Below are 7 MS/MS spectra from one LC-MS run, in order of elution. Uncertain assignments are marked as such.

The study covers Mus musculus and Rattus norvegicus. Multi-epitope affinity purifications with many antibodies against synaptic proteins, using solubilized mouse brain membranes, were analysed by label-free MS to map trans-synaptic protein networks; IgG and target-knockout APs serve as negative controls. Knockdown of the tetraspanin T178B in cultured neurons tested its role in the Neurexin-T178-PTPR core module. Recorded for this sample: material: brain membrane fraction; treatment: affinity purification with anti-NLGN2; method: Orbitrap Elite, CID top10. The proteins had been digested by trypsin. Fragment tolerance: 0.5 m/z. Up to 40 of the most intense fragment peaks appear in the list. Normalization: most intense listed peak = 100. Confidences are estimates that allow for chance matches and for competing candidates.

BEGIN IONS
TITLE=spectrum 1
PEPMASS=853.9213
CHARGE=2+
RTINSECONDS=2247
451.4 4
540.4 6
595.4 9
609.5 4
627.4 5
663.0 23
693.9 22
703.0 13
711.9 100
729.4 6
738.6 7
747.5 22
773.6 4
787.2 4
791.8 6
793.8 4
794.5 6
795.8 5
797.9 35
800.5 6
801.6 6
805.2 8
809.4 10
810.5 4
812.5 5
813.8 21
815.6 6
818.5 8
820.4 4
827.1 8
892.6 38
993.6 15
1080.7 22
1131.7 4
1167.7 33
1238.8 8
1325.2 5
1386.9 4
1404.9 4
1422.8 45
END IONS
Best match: AAAAPSASSTPTVIAS(ph)PK - 90%
Bonds covered: 9 of 17
Peak annotations:
y5: 595.4
y8: 892.6
y9: 993.6
y10: 1080.7
y11: 1167.7
y12: 1238.8
y14: 1422.8
y14++: 711.9
y15++: 747.5
y17++: 818.5
b7: 540.4
b8: 627.4
b10: 815.6
y8-H3PO4: 794.5
y14-H2O: 1404.9
y14-H3PO4++: 663.0
y14-H2O++: 703.0
y15-H2O++: 738.6
b6-H2O: 451.4
b8-H2O: 609.5
precursor-H3PO4++: 805.2

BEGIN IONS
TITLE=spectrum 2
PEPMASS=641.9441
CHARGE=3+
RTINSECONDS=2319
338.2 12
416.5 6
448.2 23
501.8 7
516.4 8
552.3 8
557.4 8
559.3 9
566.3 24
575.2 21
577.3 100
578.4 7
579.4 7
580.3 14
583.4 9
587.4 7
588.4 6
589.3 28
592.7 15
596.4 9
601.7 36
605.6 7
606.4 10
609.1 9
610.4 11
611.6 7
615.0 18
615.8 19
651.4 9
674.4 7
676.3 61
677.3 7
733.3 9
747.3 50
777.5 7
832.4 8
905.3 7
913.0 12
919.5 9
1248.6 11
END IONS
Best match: VGC(cam)DREDST(fo)EAVEC(cam)LR - 60% or VGC(cam)DREDS(fo)TEAVEC(cam)LR - 25%
The site of the modification is ambiguous.
Peak annotations (best match):
y3: 448.2
y4: 577.3
y5: 676.3
y6: 747.3
y15++: 913.0
y15+++: 609.1
b7: 832.4
b8: 919.5
b10++: 589.3
b11: 1248.6
b12++: 674.4
y4-H2O: 559.3
b10-H2O++: 580.3
b11-H2O++: 615.8
y4 13C: 578.4
y5 13C: 677.3

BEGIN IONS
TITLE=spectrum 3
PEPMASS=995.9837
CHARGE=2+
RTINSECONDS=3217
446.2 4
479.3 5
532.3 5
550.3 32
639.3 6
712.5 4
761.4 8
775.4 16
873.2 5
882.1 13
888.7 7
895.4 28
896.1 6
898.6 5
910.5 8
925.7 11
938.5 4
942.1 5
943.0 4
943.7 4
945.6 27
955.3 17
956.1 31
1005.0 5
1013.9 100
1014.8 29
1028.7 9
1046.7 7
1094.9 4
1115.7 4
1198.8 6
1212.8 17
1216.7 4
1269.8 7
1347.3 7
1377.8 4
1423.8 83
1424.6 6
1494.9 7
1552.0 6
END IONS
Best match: GGGGPGGGAPGGPGLGLGS(fo)LGEER - 80%
Peak annotations:
y7: 775.4
y8: 888.7
y9: 945.6
y11: 1115.7
y12: 1212.8
y13: 1269.8
y15: 1423.8
y15++: 712.5
y16: 1494.9
y17: 1552.0
y20++: 882.1
y21++: 910.5
b15: 1046.7
b17: 1216.7
y20-H2O++: 873.2
b8-H2O: 479.3
b9-H2O: 550.3
b12-H2O: 761.4
b15-H2O: 1028.7
b17-H2O: 1198.8

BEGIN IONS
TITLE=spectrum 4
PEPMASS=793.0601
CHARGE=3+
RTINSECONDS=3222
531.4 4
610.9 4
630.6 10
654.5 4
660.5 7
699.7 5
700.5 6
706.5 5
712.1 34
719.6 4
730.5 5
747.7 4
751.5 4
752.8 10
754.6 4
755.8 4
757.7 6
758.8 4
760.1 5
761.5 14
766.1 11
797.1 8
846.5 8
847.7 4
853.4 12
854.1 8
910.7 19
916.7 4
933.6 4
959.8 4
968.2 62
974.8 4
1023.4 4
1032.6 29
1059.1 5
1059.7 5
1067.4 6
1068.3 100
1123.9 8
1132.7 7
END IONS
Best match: LEAEN(deam)NLAVYRQEADEATLAR - 50% or LEAENN(deam)LAVYRQEADEATLAR - 45%
The site of the modification is ambiguous.
Peak annotations (best match):
y5: 531.4
y6: 660.5
y8: 846.5
y11++: 630.6
y12++: 712.1
y13++: 761.5
y14++: 797.1
y15++: 853.4
y16++: 910.7
y17++: 968.2
y18++: 1032.6
y19++: 1068.3
y20++: 1132.7
b13++: 766.1
y13-H2O++ or y13-NH3++: 752.8
y20-H2O++ or y20-NH3++: 1123.9

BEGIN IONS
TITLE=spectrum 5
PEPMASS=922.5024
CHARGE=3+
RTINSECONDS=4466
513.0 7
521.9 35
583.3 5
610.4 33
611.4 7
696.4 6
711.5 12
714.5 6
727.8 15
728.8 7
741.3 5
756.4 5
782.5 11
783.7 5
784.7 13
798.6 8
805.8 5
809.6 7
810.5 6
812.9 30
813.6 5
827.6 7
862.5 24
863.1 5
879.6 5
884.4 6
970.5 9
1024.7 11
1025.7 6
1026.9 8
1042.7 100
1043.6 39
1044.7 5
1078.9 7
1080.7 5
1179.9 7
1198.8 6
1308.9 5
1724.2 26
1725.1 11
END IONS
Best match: ELNN(deam)EILGPVVQFLGVPYATPPLGAR - 45% or ELN(deam)NEILGPVVQFLGVPYATPPLGAR - 40%
The site of the modification is ambiguous.
Peak annotations (best match):
y6: 610.4
y7: 711.5
y8: 782.5
y10: 1042.7
y10++: 521.9
y12: 1198.8
y19++: 970.5
y20++: 1026.9
b6: 714.5
b7: 827.6
b8: 884.4
b10: 1080.7
b11: 1179.9
b13++: 727.8
b14++: 784.7
b15++: 812.9
b16: 1724.2
b16++: 862.5
b20++: 1078.9
y10-H2O: 1024.7
b5-H2O: 583.3
b6-H2O: 696.4
b7-H2O: 809.6
y6 13C: 611.4
y8 13C: 783.7
y10 13C: 1043.6
b16 13C: 1725.1

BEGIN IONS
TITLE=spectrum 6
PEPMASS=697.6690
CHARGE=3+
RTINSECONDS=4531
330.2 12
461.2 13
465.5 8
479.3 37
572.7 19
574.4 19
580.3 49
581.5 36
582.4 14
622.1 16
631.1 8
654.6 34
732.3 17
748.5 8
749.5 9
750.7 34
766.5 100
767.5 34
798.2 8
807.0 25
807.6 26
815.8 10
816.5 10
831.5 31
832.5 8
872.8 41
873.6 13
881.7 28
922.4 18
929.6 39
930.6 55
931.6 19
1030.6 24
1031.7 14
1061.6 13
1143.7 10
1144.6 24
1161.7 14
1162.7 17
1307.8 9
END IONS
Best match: N(deam)DVMLSAVVMTYWTNFAK - 98%
Bonds covered: 11 of 17
Peak annotations:
y4: 479.3
y5: 580.3
y6: 766.5
y7: 929.6
y7++: 465.5
y8: 1030.6
y9: 1161.7
y10++: 631.1
y14++: 815.8
y15++: 881.7
b3: 330.2
b4: 461.2
b5: 574.4
b7: 732.3
b8: 831.5
b9: 930.6
b10: 1061.6
b11: 1162.7
b14++: 807.0
y6-NH3: 749.5
y9-H2O: 1143.7
y10-H2O++: 622.1
y13-H2O++: 750.7
y15-H2O++: 872.8
b12-H2O++: 654.6
b14-H2O++: 798.2
b11-H2O or y9-NH3: 1144.6
y6 13C: 767.5
b8 13C: 832.5
b9 13C: 931.6
y8 13C: 1031.7

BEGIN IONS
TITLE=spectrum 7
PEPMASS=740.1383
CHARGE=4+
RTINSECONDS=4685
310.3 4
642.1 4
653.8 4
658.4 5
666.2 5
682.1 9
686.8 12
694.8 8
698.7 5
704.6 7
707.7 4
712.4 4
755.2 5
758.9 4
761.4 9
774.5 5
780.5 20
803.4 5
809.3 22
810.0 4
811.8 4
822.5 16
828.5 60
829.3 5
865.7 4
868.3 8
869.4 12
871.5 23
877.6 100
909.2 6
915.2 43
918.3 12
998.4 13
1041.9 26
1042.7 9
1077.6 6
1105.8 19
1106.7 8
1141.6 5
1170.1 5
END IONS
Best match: ITIFGSGAGASC(cam)VNLLILSHHSEGLFQ(deam)K - 45% or ITIFGSGAGASC(cam)VN(deam)LLILSHHSEGLFQK - 30% or ITIFGSGAGASC(cam)VNLLILSHHSEGLFQK via the M+1 peak - 15%
Peak annotations (best match):
y7: 809.3
y15++: 869.4
y16++: 918.3
y17++: 998.4
y17+++: 666.2
y18++: 1041.9
y19++: 1077.6
y20++: 1105.8
y21++: 1141.6
y21+++: 761.4
y22++: 1170.1
y22+++: 780.5
y24+++: 828.5
y25+++: 877.6
y26+++: 915.2
y25-H2O+++: 871.5
b7-H2O: 658.4